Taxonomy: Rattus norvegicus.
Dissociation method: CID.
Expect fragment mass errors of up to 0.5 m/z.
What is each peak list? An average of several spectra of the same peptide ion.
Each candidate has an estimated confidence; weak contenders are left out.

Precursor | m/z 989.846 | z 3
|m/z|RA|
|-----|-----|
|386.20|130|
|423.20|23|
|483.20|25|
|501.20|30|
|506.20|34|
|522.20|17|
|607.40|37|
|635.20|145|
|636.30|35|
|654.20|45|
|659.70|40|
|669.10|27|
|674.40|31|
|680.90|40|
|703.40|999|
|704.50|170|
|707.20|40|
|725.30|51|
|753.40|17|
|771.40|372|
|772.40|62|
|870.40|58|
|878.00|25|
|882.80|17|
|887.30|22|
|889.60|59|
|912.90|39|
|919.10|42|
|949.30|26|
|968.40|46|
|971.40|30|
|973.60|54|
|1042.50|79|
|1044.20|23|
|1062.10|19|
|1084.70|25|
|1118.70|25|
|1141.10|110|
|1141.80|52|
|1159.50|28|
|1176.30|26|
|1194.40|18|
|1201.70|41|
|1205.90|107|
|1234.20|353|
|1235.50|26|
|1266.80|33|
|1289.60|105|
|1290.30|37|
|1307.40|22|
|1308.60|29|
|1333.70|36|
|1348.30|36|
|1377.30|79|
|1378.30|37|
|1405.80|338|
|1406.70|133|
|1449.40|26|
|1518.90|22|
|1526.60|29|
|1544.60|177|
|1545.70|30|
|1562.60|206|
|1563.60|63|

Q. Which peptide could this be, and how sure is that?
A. TLSAQGESM(ox)DSALAAIPPDLLVPPAPHPR
Confidence: confident
Alternative assignments: n/a

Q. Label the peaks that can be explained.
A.
mz,ion
506.20,y4
674.40,y6
771.40,y7
386.20,y7²⁺
870.40,y8
1308.60,y12
1405.80,y13
703.40,y13²⁺
1518.90,y14
1141.10,y22²⁺
1205.90,y23²⁺
1234.20,y24²⁺
1333.70,y26²⁺
1377.30,y27²⁺
501.20,b5
1194.40,b12
1307.40,b13
725.30,b15²⁺
1562.60,b16
753.40,y7-H2O
483.20,b5-H2O
1544.60,b16-H2O
772.40,y7 iso1
1406.70,y13 iso1
1563.60,b16 iso1

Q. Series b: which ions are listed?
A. b5, b12, b13, b15 and b16.